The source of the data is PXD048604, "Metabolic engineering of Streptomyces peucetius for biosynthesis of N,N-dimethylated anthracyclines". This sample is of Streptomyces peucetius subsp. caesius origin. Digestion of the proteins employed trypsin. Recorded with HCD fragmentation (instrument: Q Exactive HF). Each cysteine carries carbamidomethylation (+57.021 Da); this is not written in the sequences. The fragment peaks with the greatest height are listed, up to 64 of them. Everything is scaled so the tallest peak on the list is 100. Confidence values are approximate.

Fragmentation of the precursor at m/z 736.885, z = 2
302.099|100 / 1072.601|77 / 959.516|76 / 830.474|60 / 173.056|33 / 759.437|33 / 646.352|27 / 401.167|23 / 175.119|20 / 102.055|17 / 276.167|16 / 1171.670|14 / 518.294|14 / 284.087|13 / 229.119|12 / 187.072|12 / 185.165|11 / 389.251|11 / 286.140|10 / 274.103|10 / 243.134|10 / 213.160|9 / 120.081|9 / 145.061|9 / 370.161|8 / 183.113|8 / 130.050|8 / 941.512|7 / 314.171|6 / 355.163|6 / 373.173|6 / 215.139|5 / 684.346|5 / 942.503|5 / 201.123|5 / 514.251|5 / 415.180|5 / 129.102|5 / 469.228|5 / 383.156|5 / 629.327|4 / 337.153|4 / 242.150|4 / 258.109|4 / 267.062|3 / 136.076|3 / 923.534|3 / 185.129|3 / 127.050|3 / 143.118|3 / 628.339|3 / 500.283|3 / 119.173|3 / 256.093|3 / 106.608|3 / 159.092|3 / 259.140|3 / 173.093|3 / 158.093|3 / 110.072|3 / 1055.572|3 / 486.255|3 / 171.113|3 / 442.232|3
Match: DGEVLEALQELTR
Estimated confidence: high
Runners-up: none close
PTMs: none
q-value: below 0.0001
Protein match: Single-stranded DNA-binding protein (OGH68_18615, A0ABY6I8G3)
Protein positions: 72-84
Neutral mass: 1471.755 Da
Residues whose order the peaks leave open: D1-G2
Explained peaks:
302.099,b3
1072.601,y9
959.516,y8
830.474,y7
173.056,b2
759.437,y6
646.352,y5
401.167,b4
175.119,y1
102.055,imm E
276.167,y2
1171.670,y10
518.294,y4
284.087,b3-H2O
229.119,EV internal
187.072,GE internal
185.165,VL-CO internal
389.251,y3
286.140,GEV internal
274.103,a3
243.134,LE internal
213.160,VL internal
145.061,a2
941.512,y8-H2O
314.171,LEA internal
373.173,a4
215.139,LT internal
201.123,EV-CO internal
514.251,b5
383.156,b4-H2O
629.327,y5-NH3
242.150,LQ internal
258.109,QE internal
185.129,AL internal
628.339,y5-H2O
500.283,y4-H2O
259.140,y2-NH3
158.093,y1-NH3
1055.572,y9-NH3
486.255,a5
442.232,EALQ internal